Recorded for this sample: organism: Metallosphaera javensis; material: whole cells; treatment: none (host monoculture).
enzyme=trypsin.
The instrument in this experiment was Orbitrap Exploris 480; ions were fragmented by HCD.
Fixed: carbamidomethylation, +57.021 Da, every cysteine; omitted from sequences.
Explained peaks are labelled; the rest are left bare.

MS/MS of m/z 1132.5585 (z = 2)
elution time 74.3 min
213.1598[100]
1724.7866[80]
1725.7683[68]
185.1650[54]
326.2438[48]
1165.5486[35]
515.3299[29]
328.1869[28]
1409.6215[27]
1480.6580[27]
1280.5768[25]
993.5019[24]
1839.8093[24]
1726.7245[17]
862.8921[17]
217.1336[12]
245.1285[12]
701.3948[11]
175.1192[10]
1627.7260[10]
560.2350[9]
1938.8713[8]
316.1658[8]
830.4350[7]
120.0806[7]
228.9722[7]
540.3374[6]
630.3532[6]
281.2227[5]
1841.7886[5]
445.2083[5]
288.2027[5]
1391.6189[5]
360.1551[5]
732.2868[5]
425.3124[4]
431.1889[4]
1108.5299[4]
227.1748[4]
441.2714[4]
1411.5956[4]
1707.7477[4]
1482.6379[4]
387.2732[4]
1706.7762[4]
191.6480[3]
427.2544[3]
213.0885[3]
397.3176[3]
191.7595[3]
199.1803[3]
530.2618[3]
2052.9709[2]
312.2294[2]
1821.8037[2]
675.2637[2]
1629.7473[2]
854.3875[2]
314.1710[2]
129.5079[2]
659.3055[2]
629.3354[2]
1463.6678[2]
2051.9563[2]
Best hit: no peptide assigned
Measured neutral mass: 2263.102 Da